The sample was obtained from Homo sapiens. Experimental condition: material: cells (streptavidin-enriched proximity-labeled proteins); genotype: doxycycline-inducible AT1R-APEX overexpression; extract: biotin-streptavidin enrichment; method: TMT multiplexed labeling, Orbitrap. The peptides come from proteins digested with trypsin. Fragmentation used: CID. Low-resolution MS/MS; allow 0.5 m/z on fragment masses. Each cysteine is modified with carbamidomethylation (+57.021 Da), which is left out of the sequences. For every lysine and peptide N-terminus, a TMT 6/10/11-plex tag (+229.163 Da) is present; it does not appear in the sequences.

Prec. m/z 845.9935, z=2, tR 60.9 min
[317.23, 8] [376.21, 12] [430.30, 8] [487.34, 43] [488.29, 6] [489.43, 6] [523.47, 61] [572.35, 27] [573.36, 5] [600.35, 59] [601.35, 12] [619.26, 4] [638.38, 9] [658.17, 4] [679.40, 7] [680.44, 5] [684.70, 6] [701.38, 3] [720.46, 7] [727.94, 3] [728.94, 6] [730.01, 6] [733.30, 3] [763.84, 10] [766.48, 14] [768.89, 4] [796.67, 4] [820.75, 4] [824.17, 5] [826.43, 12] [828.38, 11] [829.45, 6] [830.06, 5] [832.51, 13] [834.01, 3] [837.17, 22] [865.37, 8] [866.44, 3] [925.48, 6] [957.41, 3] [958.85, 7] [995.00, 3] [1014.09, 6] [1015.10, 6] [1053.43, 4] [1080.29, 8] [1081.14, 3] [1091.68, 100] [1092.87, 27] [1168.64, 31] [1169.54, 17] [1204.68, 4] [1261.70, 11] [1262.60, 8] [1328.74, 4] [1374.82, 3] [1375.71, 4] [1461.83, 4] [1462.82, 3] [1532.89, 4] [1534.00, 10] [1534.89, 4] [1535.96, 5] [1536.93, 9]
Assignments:
- 376.21: y1
- 523.47: y2
- 638.38: y3
- 766.48: y4
- 1091.68: y7
- 1204.68: y8
- 1261.70: y9
- 1374.82: y10
- 317.23: b1
- 430.30: b2
- 487.34: b3
- 600.35: b4
- 826.43: b6
- 925.48: b7
- 1168.64: b9
- 679.40: b5-18
- 572.35: a4
- 837.17: precursor-18(2+)
- 488.29: b3 M+1
- 601.35: b4 M+1
- 1092.87: y7 M+1
- 1169.54: b9 M+1
- 1262.60: y9 M+1
Leading candidate: SIGIPEVQDFK (confidence 99%)
Modified residues: only the fixed ones
Molecular formula: C72[13C]8H129N15[15N]2O22
Theoretical neutral mass: 1689.9707 Da
Species: Homo sapiens
Neutral mass: 1689.972 Da